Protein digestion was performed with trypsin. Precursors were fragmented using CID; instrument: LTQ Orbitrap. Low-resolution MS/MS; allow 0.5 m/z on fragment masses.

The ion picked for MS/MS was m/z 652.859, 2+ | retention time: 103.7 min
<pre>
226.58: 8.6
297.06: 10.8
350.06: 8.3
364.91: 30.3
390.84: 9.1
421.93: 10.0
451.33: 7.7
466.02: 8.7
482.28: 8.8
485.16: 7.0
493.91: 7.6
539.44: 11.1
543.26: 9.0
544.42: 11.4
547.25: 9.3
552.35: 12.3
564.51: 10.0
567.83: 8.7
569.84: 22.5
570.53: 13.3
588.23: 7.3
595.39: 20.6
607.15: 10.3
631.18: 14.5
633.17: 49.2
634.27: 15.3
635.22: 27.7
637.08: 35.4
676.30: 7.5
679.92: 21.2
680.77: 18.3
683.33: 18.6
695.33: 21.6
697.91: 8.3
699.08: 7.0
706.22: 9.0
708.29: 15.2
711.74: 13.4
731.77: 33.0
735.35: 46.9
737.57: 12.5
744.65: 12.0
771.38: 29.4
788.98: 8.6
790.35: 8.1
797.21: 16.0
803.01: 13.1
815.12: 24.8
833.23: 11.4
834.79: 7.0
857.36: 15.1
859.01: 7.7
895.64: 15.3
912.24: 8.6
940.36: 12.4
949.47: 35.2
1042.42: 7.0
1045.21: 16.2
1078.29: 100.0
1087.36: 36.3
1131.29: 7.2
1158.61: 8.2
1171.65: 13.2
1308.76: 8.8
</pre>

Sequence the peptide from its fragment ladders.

The precursor m/z of 652.859 at charge 2+ translates to a neutral mass of 1303.703 Da.

Take water plus a proton (19.018) as the start and read the y series from the C-terminus:
y(n) 364.91: +345.89 = residues not identified by this step
y(n) 607.15: +242.24 = a gap that may be E + L/I, or K/Q + N (this step gives no order)
y(n) 735.35: +128.20 = K/Q
y(n) 949.47: +214.12 = a gap that may be D + V, or L/I + T (this step gives no order)
y(n) 1078.29: +128.82 = E
Difference between MH+ and the last y ion: 226.42 = a gap that may be E + P, or L/I + L/I (this step gives no order)

For the b series, read from the N-terminus and start from a proton (1.007):
b(n) 940.36: +939.35 = residues not identified by this step
b(n) 1087.36: +147.00 = F
b(n) 1158.61: +71.25 = A
Remainder from the last b ion to MH+ minus water: 128.09 = K/Q

What the steps support is <gap 226.42>E<gap 214.12>(K/Q)<gap 242.24>FA(K/Q); they leave the rest open.

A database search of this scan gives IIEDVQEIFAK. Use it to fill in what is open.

The gap of 226.42 is II, calculated 226.168.
The gap of 214.12 is DV, calculated 214.095.
The gap of 242.24 is EI, calculated 242.127.
Its calculated mass is 1303.702 Da, and the precursor gives 1303.703.

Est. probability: 0.99
Peaks accounted for:
y3+	364.91
y5+	607.15
y6+	735.35
b8+	940.36
y8+	949.47
y9+	1078.29
b9+	1087.36
b10+	1158.61